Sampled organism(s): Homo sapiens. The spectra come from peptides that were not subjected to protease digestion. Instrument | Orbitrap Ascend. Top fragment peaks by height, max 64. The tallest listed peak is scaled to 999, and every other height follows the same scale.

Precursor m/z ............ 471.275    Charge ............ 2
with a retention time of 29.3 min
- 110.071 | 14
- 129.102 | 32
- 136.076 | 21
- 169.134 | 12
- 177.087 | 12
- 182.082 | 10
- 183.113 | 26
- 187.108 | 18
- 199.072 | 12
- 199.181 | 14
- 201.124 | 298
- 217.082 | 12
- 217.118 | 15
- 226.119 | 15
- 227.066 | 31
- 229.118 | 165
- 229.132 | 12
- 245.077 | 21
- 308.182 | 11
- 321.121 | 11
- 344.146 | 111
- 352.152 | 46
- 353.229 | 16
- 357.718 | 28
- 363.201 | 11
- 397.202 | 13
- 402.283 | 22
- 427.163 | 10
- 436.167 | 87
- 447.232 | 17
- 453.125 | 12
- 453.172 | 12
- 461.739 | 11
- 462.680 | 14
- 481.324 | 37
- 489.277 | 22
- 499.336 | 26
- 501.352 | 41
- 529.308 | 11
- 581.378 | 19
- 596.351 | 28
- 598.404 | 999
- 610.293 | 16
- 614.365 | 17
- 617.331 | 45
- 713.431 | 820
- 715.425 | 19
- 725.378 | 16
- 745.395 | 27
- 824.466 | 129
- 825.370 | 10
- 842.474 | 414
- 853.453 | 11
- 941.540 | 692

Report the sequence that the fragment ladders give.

A neutral mass of 940.535 Da follows from the precursor at m/z 471.275 with charge 2+.

y ladder (C-terminus first), start = water + proton (19.018):
y? 402.283: +383.265 = an unassigned stretch
y? 501.352: +99.069 = V
y? 598.404: +97.052 = P
y? 713.431: +115.027 = D
y? 842.474: +129.043 = E
Last y ion to MH+: 99.07 = V

For the b series, read from the N-terminus and start from a proton (1.007):
b2 229.118: +228.111 = tentatively D + L/I, or E + V, or M + P, order unknown
b3 344.146: +115.028 = D
b? 824.466: +480.320 = an unassigned stretch
Difference between MH+ less water and the last b ion: 99.07 = V

Across the two ladders, b 824.466 to the complement of y 402.283: 284.20 = tentatively K + R, order unknown

Together the steps give VEDPV[284.20]V, with each open stretch written as its mass.

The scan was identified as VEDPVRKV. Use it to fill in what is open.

284.20 = RK (calculated 284.196)
Whole peptide: calculated 940.534 Da, measured 940.535.

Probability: 99%
Assigned peaks: 402.283: y3, 501.352: y4, 598.404: y5, 713.431: y6, 842.474: y7, 229.118: b2, 344.146: b3, 824.466: b7, 581.378: y5-NH3, 201.124: a2, 941.540: precursor, 217.082: ED-CO internal, 227.066: ED-H2O internal, 245.077: ED internal, 353.229: PVR internal, 481.324: PVRK internal